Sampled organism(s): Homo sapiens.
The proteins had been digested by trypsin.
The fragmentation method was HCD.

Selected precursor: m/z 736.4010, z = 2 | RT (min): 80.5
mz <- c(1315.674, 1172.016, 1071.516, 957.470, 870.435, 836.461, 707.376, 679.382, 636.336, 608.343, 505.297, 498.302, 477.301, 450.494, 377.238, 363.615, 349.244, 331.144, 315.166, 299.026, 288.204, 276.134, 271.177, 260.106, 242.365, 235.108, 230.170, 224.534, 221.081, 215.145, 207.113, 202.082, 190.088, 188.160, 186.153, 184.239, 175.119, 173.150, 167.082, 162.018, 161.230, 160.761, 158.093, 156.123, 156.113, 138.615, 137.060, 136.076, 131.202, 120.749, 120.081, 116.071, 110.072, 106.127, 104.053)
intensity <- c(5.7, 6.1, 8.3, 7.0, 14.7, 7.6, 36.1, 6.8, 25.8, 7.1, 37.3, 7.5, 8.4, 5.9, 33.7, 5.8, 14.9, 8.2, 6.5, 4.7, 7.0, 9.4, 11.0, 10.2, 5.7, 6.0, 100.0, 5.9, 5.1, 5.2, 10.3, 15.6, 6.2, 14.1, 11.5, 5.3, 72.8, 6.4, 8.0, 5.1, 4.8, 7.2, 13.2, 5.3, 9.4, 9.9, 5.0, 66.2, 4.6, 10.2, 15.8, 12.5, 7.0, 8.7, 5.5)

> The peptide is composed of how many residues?
Length: 10 residues.

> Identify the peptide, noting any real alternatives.
[TMT6plex]-FQMAYSNLLR
Confidence: 99%

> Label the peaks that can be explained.
imm(M) 104.053
imm(F) 120.081
imm(Y) 136.076
y1-NH3 158.093
y1 175.119
SN internal 202.082
AY-CO internal 207.113
intact tag 230.170
AY internal 235.108
QM internal 260.106
y2-NH3 271.177
y2 288.204
SNL internal 315.166
QMA internal 331.144
a1 349.244
b1 377.238
a2 477.301
y4-NH3 498.302
b2 505.297
a3 608.343
b3 636.336
a4 679.382
b4 707.376
y7 836.461
b5 870.435
b6 957.470
b7 1071.516

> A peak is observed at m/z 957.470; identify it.
The signal at m/z 957.470 corresponds to b6, namely the first 6 residues (FQMAYS), charge 1+.